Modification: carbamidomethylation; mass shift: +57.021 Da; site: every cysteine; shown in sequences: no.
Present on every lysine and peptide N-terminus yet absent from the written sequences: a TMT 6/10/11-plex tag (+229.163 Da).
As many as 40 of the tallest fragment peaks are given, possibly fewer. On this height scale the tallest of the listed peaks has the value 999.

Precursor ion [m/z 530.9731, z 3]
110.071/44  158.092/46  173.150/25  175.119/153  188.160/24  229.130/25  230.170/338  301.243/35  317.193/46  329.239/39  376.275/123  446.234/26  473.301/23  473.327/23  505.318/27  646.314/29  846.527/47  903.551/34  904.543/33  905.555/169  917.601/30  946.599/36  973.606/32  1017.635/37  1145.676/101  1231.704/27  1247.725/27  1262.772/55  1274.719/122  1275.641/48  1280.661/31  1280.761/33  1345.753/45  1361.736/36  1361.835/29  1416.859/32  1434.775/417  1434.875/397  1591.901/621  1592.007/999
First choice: MKQVAEEAAR
Confidence: 90%
Chemical formula: C62[13C]8H121N17[15N]2O20S; Monoisotopic mass: 1589.8965 Da; Source protein: Plectin (PLEC, Q15149); Position in protein: 2410-2419; Protein's organism: Homo sapiens; Order not shown by the fragments: M1-Q3, A5-E6
Labelled peaks: y1-17 at 158.092 | y1 at 175.119 | y2-17 at 229.130 | cleaved tag at 230.170 | y3 at 317.193 | y4 at 446.234 | b4^2 at 473.301 | y6 at 646.314 | b3 at 846.527 | b6 at 1145.676 | b7 at 1274.719 | b8 at 1345.753

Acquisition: The biological source of the sample is Homo sapiens. Digestion: trypsin. The instrument used was Q Exactive HF-X. Multiply charged fragments may be listed at their singly charged m/z, since the data were charge-deconvoluted.